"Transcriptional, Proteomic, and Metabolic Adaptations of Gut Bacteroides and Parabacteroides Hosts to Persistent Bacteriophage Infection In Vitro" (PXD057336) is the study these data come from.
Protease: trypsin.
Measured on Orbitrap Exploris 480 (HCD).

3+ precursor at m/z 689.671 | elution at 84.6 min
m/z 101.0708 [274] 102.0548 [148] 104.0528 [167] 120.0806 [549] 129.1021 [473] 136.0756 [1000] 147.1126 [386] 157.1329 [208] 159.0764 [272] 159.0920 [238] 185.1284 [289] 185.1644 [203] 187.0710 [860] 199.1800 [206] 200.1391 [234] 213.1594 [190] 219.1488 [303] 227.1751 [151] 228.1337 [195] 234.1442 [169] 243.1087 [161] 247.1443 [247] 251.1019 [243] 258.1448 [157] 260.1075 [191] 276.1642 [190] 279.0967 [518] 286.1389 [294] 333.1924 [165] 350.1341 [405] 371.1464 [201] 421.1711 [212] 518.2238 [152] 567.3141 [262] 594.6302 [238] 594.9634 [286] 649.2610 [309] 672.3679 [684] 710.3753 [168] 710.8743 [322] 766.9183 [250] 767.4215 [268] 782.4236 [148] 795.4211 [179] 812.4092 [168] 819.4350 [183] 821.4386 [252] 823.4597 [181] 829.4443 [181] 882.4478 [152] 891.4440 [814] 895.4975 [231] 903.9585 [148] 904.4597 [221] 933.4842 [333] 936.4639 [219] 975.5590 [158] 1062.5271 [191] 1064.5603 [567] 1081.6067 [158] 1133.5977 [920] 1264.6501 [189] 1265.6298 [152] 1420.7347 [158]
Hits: {"DAVPGTDFMPLQVEYKEK": "fairly high, 90%"}
Modified residues: none
Formula: C93H143N21O30S
Calculated monoisotopic mass: 2066.0030 Da
Bonds covered: 6 of 17
Precursor neutral mass: 2065.991 Da
Stretches of unproven order: D1-A2, P4-F8, M9-Q12, V13-E14, Y15-E17
Peak identities:
immonium Y 136.0756
b2 187.0710
y15^2 891.4440
immonium F 120.0806
y1-H2O 129.1021
y1 147.1126
internal-PGTDFM 649.2610
b3 286.1389
y15^3 iso1 594.9634
immonium Q 101.0708
a2 159.0764
y4 567.3141
y15^3 594.6302
internal-GTDF 421.1711
y10 1264.6501
y6 795.4211
immonium M 104.0528
a3 258.1448
y15-H2O^2 882.4478
internal-PGTDF 518.2238
immonium E 102.0548